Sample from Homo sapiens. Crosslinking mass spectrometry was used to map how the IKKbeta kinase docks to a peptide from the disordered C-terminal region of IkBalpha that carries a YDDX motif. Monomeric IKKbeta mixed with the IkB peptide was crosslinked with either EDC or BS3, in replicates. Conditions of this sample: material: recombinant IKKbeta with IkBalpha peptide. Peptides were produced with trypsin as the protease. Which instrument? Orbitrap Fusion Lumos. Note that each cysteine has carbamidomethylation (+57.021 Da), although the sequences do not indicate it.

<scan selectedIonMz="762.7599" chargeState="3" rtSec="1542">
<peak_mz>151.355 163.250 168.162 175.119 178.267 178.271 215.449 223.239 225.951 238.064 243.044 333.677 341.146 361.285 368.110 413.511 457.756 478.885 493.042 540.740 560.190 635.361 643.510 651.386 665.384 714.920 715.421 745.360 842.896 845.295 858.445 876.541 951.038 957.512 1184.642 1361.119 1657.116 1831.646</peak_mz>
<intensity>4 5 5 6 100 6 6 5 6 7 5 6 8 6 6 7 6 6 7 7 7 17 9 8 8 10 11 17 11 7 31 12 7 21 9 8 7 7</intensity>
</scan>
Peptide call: IIHRDLKPENIVLQQGEQR
Match probability: 90%
Alternatives: none found
Modifications: none
Elemental formula: C99H168N32O30
Theoretical neutral mass: 2285.2604 Da
Precursor error: -1.1 ppm
Share of listed intensity explained: 36%
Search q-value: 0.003
Protein: Inhibitor of nuclear factor kappa-B kinase subunit beta (IKBKB, O14920)
Location: 141-159
Taxon: Homo sapiens
Stretches of unproven order: I1-D5, L6-K7, P8-E9, N10-I11, Q14-Q18
Fragment ions: y1 175.119, y6 745.360, y7 858.445, y8 957.512, y10 1184.642, b5 635.361, b7 876.541, b11²⁺ 665.384, b12²⁺ 714.920, int PEN 341.146, b12²⁺ isotope 715.421